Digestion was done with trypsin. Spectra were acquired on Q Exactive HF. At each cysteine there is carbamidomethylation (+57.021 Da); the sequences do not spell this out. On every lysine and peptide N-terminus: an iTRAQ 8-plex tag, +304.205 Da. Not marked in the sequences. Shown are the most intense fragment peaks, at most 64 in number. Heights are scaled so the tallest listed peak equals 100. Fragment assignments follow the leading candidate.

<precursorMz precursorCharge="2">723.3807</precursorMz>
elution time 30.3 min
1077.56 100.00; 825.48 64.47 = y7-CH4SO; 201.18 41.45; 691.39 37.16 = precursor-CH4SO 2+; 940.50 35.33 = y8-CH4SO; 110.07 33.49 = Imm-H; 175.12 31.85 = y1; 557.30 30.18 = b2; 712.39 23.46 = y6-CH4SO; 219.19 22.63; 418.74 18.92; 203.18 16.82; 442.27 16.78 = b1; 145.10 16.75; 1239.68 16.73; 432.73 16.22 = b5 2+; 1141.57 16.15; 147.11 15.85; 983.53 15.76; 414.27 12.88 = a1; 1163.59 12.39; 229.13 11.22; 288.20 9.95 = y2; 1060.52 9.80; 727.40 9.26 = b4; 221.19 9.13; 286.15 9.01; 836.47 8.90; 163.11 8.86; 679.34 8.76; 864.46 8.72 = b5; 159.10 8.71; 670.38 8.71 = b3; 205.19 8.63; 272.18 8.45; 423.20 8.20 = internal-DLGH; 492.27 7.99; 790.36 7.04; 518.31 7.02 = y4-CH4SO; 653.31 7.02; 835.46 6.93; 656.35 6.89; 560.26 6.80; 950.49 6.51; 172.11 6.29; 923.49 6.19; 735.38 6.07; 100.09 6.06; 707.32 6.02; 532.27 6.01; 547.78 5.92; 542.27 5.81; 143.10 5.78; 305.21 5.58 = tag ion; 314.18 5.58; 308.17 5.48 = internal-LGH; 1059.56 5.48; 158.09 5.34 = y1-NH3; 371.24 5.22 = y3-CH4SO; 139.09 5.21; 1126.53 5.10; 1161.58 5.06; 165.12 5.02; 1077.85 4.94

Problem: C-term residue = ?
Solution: Arginine, i.e. R.

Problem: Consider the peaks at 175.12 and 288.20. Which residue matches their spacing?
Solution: gap=113.08; residue=leucine or isoleucine (L/I); residue mass=113.08

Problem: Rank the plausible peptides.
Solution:
1) HDLGHFM(+15.99)LR (prob. 0.99)

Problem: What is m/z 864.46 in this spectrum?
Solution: The peak at m/z 864.46 is assigned to b5, which represents the first 5 residues (HDLGH), charge 1+.

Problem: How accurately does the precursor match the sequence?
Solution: Theoretical m/z = 723.3849, thus error = -5.8 ppm.

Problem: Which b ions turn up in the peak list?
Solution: b1, b2, b3, b4 and b5.

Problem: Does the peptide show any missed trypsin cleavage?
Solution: No, none.